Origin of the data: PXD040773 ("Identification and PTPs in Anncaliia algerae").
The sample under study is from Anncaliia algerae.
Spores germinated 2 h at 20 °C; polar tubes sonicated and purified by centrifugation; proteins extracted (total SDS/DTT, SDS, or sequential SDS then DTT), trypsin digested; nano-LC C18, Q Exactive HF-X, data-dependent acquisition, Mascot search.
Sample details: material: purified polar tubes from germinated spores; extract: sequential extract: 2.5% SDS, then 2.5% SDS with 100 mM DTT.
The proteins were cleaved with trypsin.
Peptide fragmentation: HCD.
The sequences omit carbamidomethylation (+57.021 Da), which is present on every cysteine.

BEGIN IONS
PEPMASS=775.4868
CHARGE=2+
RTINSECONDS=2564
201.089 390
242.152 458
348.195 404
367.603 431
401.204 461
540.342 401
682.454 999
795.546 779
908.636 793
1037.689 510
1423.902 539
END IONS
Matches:
1. LSEALQIIPIILAR	0.90
Mods: none
Molecular formula: C72H128N18O19
Error: -0.8 ppm
Share of listed intensity explained: 63%
Bond coverage: 4 of 13
Source protein: T-complex protein 1 subunit gamma (H312_01014, A0A059F3Q1)
Protein's organism: Anncaliia algerae
Neutral mass: 1548.959 Da
Fragment ions: 682.454 is y6 | 795.546 is y7 | 908.636 is y8 | 401.204 is b4 | 201.089 is internal-EA | 242.152 is internal-LQ